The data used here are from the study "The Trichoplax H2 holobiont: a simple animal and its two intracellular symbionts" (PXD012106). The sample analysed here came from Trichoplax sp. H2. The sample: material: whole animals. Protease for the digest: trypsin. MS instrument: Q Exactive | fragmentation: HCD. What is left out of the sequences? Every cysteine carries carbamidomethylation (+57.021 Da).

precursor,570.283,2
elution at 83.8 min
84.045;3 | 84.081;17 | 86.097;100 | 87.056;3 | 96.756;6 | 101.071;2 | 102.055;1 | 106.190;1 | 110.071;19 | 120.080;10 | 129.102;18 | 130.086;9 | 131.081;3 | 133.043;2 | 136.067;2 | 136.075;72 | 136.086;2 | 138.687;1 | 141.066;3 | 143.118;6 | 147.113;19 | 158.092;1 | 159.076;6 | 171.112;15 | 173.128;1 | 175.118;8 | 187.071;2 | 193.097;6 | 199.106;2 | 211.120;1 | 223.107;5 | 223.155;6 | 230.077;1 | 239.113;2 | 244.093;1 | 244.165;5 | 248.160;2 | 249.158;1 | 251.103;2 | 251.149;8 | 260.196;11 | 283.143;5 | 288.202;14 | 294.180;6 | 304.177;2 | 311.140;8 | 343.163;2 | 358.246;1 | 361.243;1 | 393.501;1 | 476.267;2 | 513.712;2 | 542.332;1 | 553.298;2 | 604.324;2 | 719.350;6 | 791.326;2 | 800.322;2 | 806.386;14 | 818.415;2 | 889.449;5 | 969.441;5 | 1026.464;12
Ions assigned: y1 +K (147.11), y2 +I (260.20), y3 +T (361.24), y4 +D (476.27), y5 +Q (604.32), y6 +D (719.35), y7 +S (806.39), y8 +Y (969.44), y9 +G (1026.46), b2 +IG (171.11), y1-H2O (129.10), y1-NH3 (130.09), a2 (143.12), YS-CO internal (223.11), DQ internal (244.09), YS internal (251.10), Q-NH3 immonium (84.05), K-NH3 immonium (84.08), L/I immonium (86.10), Q immonium (101.07), Y immonium (136.08)
Sequences that fit: {"IGYSDQDTIK": "99%"}
Theoretical neutral mass: 1138.5506 Da | Explained intensity: 67% | Bonds covered: 9 of 9 | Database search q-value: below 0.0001 | Protein: MHD domain-containing protein (TRIADDRAFT_64000, B3RZ74) | Observed mass: 1138.551 Da | Stretches of unproven order: none